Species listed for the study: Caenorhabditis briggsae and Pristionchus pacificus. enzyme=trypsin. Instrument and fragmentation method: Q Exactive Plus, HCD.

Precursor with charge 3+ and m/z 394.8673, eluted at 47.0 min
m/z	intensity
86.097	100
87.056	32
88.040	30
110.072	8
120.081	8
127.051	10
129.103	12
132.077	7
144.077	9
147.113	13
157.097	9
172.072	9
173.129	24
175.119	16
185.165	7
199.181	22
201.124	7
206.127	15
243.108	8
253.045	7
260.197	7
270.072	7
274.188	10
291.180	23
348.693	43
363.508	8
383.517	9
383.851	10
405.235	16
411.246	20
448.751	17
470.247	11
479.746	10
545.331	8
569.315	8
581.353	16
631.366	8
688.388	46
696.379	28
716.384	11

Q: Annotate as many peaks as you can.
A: 86.097 immonium L/I, 348.693 y6²⁺, 87.056 a1, 88.040 immonium D, 696.379 y6, 173.129 int(SL-CO), 291.180 y5²⁺, 411.246 y3, 448.751 y8²⁺, 581.353 y5, 175.119 y1, 405.235 y7²⁺, 206.127 y3²⁺, 274.188 y2, 144.077 a2, 172.072 b2, 110.072 immonium H, 270.072 b3-NH3, 201.124 int(SL)

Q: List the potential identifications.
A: NGDSLDGLHVR (almost certain, 99%)

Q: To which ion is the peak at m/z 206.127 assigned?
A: At m/z 206.127: y3²⁺, corresponding to the last 3 residues (HVR), charge 2+.

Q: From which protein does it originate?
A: Uncharacterized protein (WBGene00093366, A0A2A6BXI2, Pristionchus pacificus), residues 918 to 928.